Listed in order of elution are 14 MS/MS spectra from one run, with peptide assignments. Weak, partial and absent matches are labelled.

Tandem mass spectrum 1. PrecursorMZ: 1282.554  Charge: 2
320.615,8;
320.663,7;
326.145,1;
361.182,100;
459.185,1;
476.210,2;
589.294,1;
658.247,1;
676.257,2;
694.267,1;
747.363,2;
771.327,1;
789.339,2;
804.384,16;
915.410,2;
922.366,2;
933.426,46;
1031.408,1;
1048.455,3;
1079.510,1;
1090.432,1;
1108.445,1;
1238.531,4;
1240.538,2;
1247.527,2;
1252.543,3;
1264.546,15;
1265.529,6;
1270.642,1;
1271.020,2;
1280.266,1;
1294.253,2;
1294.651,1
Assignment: none found

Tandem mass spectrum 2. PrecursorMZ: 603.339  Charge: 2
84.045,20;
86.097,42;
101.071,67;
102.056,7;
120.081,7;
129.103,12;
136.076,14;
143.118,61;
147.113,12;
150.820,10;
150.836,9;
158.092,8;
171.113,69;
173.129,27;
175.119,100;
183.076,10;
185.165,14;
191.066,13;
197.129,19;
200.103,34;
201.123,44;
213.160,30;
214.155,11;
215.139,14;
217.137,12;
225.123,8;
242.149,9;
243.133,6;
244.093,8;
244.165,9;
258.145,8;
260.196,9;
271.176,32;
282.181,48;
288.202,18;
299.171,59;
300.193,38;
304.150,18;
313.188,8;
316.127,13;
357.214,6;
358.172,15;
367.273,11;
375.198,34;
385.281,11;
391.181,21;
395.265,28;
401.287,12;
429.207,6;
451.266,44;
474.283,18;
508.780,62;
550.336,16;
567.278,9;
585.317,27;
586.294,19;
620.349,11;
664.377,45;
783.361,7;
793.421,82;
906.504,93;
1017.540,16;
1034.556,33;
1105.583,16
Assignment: unidentified

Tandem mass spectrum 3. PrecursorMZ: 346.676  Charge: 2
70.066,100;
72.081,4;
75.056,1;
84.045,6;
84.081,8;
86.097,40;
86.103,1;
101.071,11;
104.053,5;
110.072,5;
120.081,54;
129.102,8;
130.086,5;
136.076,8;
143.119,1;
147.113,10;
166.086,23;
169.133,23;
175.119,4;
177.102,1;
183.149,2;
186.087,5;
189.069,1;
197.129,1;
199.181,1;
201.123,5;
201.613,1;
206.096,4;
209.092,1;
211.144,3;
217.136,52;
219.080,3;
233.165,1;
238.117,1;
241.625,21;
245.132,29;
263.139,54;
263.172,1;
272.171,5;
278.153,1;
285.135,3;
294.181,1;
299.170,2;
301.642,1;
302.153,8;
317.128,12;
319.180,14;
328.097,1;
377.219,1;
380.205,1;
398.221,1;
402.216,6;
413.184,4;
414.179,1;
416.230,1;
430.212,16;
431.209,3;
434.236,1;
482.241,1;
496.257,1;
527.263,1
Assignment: no peptide assigned

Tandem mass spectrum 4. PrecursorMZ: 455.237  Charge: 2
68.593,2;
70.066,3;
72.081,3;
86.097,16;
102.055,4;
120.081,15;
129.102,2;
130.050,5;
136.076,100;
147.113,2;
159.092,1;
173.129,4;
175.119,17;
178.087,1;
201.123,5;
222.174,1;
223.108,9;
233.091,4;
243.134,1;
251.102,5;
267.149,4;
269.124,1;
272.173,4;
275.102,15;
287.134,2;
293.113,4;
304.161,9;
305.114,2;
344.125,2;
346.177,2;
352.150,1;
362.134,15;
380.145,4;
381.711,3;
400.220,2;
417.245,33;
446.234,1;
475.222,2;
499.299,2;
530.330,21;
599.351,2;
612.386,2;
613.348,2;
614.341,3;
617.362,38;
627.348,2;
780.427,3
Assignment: no reliable match

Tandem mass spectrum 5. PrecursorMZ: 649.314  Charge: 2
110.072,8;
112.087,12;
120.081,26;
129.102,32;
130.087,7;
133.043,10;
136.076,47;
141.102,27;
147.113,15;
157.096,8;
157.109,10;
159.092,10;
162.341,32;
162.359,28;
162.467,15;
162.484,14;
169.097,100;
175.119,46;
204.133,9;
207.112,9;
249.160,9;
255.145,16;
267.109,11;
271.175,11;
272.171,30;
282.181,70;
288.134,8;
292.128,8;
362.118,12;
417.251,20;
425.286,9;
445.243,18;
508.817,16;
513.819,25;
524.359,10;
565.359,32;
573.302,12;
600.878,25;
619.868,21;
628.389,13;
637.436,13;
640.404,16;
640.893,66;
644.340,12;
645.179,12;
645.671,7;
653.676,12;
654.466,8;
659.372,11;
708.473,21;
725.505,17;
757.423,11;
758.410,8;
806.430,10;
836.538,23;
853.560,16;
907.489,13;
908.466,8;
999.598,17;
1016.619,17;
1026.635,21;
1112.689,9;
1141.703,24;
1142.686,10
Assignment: none found

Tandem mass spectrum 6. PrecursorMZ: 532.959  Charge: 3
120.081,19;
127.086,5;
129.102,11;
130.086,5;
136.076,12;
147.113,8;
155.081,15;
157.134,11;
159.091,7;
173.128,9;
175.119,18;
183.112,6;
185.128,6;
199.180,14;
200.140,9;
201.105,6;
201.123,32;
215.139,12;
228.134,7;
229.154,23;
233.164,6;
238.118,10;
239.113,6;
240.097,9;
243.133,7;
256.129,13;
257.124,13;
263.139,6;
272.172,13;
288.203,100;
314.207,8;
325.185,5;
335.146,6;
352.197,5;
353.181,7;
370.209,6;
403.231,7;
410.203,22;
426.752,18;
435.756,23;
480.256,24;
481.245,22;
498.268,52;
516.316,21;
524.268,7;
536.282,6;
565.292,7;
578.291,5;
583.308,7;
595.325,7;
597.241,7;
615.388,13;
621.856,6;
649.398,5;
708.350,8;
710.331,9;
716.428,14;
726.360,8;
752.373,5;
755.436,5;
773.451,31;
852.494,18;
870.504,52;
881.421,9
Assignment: no peptide assigned

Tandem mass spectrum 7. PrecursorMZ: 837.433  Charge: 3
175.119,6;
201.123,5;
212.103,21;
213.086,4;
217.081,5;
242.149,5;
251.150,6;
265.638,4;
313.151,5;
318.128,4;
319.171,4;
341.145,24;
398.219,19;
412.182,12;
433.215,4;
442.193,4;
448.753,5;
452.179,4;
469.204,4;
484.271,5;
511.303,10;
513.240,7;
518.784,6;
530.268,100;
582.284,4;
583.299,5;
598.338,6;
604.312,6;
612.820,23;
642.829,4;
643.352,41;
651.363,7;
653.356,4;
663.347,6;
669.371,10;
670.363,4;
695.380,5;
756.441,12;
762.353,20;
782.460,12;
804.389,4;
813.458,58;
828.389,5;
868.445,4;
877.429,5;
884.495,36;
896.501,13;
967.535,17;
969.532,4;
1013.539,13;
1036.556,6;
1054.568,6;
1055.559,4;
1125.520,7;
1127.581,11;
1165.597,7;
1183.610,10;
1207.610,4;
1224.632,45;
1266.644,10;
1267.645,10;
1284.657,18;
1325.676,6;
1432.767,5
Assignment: unidentified
Part of the spectrum fits: FIHLSALNASETPNEAGLLPNGSR, 3+, precursor 836.77. Ions: 175.119 y1, 319.171 y3, 398.219 b3, 433.215 y4, 511.303 b4, 530.268 y5, 598.338 b5, 643.352 y6, 669.371 b6, 756.441 y7, 782.460 b7, 813.458 y8, 884.495 y9, 896.501 b8, 967.535 b9, 1013.539 y10, 1054.568 b10, 1127.581 y11, 1183.610 b11, 1224.632 y12, 1284.657 b12, 1325.676 y13

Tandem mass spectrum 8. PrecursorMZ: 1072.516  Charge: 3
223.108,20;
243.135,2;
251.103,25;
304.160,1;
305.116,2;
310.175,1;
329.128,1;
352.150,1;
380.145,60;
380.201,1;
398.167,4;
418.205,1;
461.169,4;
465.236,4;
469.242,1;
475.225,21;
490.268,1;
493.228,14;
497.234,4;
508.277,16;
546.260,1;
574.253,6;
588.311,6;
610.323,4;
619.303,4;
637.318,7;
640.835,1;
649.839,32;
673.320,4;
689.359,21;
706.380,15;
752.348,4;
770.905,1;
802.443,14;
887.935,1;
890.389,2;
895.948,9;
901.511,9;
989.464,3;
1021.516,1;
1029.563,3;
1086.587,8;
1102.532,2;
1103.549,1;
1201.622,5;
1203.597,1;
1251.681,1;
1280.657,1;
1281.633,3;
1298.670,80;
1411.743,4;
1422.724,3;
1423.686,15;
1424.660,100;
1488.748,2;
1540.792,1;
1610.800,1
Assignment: unidentified

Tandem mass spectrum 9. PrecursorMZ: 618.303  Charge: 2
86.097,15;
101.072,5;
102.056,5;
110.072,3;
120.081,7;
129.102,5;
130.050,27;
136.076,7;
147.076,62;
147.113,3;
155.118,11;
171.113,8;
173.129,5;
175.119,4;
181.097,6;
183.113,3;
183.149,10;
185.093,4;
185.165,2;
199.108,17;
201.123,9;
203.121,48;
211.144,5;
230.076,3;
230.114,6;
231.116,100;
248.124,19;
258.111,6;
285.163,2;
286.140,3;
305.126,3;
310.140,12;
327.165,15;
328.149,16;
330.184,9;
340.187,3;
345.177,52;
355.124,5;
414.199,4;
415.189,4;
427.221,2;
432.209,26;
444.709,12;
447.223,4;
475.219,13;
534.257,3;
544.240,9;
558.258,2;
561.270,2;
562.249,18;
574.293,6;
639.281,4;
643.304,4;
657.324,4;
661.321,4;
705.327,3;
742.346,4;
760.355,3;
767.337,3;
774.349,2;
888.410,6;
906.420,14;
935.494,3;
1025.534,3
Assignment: VMVPTEFSPTQ
ID confidence: confident
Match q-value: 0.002
Annotated peaks: 231.116 b2, 147.076 y1, 345.177 y3, 203.121 a2, 130.050 y1-NH3, 432.209 y4, 248.124 y2, 562.249 y5-NH3, 199.108 internal PT, 328.149 y3-NH3, 327.165 y3-H2O, 906.420 y8, 475.219 internal PTEF, 330.184 b3, 171.113 internal PT-CO, 120.081 immonium F, 888.410 y8-H2O, 181.097 internal PT-H2O, 230.114 y2-H2O, 102.056 immonium E, 101.072 immonium Q, 657.324 b6, 185.093 internal SP, 414.199 y4-H2O, 286.140 internal SPT, 427.221 internal VPTE, 561.270 y5-H2O

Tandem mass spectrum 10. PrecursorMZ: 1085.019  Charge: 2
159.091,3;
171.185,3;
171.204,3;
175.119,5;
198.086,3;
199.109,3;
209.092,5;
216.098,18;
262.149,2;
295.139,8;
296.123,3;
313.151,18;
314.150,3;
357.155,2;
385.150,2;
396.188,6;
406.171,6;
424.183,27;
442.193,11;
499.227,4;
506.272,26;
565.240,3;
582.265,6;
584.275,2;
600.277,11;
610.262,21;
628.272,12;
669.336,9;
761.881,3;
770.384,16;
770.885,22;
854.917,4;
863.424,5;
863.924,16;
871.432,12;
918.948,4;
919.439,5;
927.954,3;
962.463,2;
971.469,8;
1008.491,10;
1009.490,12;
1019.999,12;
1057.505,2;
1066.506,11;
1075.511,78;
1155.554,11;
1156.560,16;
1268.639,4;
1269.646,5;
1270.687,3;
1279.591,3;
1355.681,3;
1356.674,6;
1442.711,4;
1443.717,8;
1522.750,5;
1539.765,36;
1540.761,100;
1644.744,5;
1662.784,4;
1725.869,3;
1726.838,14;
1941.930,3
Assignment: no peptide assigned
Part of the spectrum fits: EPSQWPSSIFHTTYPFSR, 2+, precursor 1084.02. Ions: 175.119 y1, 262.149 y2, 442.193 b4, 506.272 y4, 628.272 b5, 669.336 y5, 770.384 y6, 871.432 y7, 1008.491 y8, 1155.554 y9, 1268.639 y10, 1355.681 y11, 1442.711 y12, 1539.765 y13

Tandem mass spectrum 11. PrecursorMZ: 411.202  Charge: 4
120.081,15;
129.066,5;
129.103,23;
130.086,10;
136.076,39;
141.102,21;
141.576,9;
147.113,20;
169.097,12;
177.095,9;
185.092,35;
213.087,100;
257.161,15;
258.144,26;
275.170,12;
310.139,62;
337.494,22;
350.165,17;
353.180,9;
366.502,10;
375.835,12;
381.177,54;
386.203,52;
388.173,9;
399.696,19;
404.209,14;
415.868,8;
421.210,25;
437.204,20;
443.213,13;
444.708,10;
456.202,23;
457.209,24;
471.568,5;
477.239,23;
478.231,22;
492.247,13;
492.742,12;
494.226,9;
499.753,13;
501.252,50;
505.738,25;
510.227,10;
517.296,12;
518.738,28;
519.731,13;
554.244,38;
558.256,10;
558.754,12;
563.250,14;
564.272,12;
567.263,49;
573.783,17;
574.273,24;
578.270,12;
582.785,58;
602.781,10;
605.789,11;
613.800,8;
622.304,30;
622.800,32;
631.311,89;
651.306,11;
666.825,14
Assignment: none found

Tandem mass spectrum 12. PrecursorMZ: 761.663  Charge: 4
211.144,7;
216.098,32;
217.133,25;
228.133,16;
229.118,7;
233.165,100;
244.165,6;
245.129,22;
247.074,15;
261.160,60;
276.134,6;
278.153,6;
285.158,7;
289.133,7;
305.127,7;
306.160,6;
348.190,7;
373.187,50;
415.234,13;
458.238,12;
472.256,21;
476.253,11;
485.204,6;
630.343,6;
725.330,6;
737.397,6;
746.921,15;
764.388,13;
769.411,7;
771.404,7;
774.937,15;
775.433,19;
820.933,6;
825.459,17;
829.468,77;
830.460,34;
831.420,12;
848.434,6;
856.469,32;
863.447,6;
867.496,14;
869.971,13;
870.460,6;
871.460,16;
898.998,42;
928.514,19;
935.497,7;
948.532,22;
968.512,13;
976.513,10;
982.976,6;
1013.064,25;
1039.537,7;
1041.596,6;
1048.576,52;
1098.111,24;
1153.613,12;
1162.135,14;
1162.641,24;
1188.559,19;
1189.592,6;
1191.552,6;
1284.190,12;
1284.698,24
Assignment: unknown

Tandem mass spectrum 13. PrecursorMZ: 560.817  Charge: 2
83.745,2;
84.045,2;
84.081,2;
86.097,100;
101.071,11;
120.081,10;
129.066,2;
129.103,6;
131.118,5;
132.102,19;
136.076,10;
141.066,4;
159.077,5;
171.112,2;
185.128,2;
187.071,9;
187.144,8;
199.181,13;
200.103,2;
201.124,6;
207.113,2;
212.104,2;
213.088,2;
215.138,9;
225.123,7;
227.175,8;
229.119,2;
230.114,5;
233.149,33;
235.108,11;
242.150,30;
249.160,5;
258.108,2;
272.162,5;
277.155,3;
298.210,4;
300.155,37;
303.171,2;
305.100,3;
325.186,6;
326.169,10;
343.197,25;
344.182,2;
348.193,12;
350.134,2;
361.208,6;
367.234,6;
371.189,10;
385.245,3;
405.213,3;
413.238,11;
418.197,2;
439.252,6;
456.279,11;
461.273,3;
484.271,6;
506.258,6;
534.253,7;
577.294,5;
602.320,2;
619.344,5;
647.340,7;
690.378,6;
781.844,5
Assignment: ADLIAYLQTI
ID confidence: confident
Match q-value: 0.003
Annotated peaks: 86.097 immonium L/I, 300.155 b3, 233.149 y2, 242.150 internal LQ, 343.197 y3-H2O, 132.102 y1, 199.181 internal LI-CO, 348.193 internal IAY, 235.108 internal AY, 456.279 y4-H2O, 101.071 immonium Q, 413.238 b4, 136.076 immonium Y, 187.071 b2, 215.138 y2-H2O, 227.175 internal LI, 647.340 b6, 484.271 b5, 506.258 internal YLQT, 690.378 y6-H2O, 361.208 y3, 201.124 internal DL-CO, 272.162 a3, 159.077 a2, 230.114 internal QT, 249.160 internal YL-CO, 619.344 y5-H2O, 298.210 internal LIA, 385.245 a4, 405.213 internal YLQ, 461.273 internal LIAY, 277.155 internal YL, 207.113 internal AY-CO, 212.104 internal QT-H2O, 229.119 internal DL, 185.128 internal IA, 84.045 immonium Q-NH3, 344.182 y3-NH3

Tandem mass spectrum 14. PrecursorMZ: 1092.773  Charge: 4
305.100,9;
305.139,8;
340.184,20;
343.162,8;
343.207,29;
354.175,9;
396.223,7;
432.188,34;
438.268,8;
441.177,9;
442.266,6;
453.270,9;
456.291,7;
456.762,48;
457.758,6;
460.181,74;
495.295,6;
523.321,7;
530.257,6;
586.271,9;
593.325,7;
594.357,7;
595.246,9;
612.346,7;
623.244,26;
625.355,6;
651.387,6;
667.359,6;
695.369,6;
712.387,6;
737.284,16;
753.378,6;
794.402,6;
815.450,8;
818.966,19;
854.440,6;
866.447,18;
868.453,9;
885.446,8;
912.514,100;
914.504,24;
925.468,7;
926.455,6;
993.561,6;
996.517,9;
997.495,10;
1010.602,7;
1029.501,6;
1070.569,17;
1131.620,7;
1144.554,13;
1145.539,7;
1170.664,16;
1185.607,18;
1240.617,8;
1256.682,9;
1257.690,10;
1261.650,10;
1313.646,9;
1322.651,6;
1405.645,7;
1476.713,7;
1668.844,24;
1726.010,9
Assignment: none found

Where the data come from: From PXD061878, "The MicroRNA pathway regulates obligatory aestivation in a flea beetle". The sample was prepared from Psylliodes chrysocephalus. Sample details: material: whole body, adult females (pool of 4). For digestion, trypsin was used. Instrument: Q Exactive, HCD.